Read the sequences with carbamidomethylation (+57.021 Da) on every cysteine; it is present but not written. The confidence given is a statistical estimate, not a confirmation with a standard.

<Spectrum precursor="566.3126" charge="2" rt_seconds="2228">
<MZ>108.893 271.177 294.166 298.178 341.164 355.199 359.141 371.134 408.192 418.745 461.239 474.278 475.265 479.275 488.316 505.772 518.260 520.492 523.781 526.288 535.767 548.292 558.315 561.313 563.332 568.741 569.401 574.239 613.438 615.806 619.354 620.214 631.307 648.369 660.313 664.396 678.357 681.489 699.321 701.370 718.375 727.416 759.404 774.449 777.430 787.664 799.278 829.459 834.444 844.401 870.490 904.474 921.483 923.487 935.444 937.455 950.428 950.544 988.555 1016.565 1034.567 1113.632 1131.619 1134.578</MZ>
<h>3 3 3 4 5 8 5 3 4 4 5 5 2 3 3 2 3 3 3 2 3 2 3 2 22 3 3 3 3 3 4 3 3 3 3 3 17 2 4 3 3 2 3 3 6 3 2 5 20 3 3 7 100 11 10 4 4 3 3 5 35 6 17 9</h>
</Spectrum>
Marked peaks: 563.332: y4 | 678.357: y5 | 777.430: y6 | 834.444: y7 | 921.483: y8 | 461.239: y8++ | 1034.567: y9 | 298.178: b3 | 355.199: b4 | 271.177: y2-NH3 | 1016.565: y9-H2O | 1131.619: prec
Proposed peptides:
#1 PLSGVDFQLR (secure, 99%)
Elemental formula: C51H82N14O15; Explained intensity: 56%; Organism: Homo sapiens; Measured neutral mass: 1130.611 Da

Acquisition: The specimen is from Homo sapiens. The study asks which factors drive structural valve deterioration of bioprosthetic heart valves fixed with ethylene glycol diglycidyl ether (EGDE) instead of glutaraldehyde. Proteomes of EGDE-treated bioprosthetic valves explanted because of structural valve deterioration were compared with native aortic valves excised for calcific aortic valve disease. enzyme=trypsin. Tandem mass spectra were obtained on maXis.